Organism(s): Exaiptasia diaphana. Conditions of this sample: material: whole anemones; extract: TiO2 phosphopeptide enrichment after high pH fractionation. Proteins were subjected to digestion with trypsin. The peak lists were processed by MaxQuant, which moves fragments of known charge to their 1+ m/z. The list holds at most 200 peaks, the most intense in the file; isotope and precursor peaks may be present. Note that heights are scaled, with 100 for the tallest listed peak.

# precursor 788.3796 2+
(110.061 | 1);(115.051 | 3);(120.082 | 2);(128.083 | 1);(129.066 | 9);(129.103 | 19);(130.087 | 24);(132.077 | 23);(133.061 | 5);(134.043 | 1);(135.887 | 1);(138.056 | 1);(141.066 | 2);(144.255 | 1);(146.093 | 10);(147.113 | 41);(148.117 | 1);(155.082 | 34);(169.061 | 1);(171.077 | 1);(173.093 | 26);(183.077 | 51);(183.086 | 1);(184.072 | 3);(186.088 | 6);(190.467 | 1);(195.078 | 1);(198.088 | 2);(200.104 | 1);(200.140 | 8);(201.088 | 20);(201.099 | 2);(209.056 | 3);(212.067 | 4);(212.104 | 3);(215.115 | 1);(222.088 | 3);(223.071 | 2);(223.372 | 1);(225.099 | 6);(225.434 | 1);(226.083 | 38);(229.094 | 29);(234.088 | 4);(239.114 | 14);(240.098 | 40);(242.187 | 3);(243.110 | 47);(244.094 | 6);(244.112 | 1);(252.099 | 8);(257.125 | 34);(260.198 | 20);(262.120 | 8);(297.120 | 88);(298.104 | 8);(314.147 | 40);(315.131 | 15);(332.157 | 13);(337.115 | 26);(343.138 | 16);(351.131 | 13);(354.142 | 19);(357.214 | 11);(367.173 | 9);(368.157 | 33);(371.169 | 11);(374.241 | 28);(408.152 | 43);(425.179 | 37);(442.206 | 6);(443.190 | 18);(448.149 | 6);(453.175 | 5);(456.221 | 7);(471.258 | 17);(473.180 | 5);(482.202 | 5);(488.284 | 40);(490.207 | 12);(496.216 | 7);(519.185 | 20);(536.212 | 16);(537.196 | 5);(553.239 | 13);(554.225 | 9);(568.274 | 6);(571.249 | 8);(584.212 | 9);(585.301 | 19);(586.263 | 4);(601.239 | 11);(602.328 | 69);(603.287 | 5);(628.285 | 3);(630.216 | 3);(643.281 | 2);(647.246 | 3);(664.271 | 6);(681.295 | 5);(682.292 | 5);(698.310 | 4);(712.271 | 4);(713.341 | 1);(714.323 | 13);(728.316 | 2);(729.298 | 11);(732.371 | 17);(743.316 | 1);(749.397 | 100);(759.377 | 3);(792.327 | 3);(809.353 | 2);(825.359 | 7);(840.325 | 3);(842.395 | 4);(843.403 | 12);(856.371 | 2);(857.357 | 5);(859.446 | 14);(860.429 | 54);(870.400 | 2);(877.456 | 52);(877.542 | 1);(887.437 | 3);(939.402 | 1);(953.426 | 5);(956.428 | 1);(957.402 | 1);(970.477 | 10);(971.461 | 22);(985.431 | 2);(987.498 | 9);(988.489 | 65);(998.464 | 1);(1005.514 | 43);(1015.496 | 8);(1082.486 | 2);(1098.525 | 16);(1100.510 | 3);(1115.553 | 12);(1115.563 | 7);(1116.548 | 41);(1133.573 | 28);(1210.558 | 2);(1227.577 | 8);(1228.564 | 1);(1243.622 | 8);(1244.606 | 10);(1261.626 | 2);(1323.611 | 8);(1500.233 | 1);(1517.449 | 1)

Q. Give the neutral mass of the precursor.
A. Take the m/z, subtract 1.00728, multiply what remains by 2, and you get 1574.745 Da.

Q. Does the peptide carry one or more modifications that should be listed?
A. No modifications to list.

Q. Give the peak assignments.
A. Imm-F (120.082), y1-H2O (129.103), y1-NH3 (130.087), y1 (147.113), y1 M+1 (148.117), a2 (173.093), b2-H2O (183.077), int. AN (186.088), b2 (201.088), int. NN-CO (201.099), int. NQ-CO (215.115), int. NN (229.094), y2-H2O (242.187), int. NQ (243.110), int. NQ M+1 (244.112), int. QQ (257.125), y2 (260.198), int. FN (262.120), b3-H2O (297.120), b3-NH3 (298.104), int. ANQ (314.147), b3 (315.131), int. NNN (343.138), y3-NH3 (357.214), int. NQQ (371.169), y3 (374.241), b4-H2O (425.179), int. ANQQ (442.206), b4 (443.190), int. NNNI (456.221), y4-NH3 (471.258), y4 (488.284), int. FNNN (490.207), b5-H2O (553.239), b5-NH3 (554.225), b5 (571.249), y5-NH3 (585.301), y5 (602.328), b6-H2O (681.295), y6-NH3 (732.371), y6 (749.397), b7-H2O (809.353), y7-NH3 (860.429), y7 (877.456), b8-H2O (956.428), b8-NH3 (957.402), y8-NH3 (988.489), y8 (1005.514), y9-NH3 (1116.548), y9 (1133.573), y10-NH3 (1244.606), y10 (1261.626)

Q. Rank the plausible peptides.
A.
  EANQQQQFNNNIK (99%)

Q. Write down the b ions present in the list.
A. b2, b3, b4 and b5.

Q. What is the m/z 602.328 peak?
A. At m/z 602.328: y5, corresponding to the last 5 residues (NNNIK), charge 1+.